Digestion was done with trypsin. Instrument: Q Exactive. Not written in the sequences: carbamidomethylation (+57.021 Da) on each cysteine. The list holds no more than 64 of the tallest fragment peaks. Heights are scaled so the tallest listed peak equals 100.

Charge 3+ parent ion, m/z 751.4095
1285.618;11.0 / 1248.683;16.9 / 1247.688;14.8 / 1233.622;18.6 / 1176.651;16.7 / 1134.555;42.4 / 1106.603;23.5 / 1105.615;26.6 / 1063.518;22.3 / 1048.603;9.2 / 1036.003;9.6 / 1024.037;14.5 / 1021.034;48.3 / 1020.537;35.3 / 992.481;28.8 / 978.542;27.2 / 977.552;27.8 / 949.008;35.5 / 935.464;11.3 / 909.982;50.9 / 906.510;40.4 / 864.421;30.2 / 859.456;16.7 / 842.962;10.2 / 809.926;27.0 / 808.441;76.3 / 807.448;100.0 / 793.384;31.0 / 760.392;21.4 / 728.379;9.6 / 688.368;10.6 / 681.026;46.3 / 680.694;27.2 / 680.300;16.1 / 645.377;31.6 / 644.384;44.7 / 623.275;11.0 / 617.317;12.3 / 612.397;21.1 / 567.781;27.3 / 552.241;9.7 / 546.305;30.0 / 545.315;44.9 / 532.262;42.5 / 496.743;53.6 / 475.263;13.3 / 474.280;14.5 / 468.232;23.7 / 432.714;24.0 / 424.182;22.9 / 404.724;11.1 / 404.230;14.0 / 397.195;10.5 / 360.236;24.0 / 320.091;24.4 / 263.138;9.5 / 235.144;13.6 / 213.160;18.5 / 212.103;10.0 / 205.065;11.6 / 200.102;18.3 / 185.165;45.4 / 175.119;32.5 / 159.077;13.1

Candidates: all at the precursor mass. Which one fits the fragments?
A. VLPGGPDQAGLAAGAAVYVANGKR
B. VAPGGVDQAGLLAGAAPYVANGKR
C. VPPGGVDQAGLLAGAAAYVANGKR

VLPGGPDQAGLAAGAAVYVANGKR, candidate A.

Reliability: 99%
Marked peaks:
807.448	y7
1021.034	y22++ isotope
681.026	y22+++ isotope
185.165	a2
545.315	y5
644.384	y6
906.510	y8
1020.537	y22++
175.119	y1
977.552	y9
680.694	y22+++
1105.615	y11
360.236	y3
424.182	int. PGGPD
213.160	b2
200.102	int. AAG
1248.683	y13 isotope
1176.651	y12
1247.688	y13
474.280	y4
404.230	y7++
212.103	int. PGG
552.241	int. PGGPDQ
1048.603	y10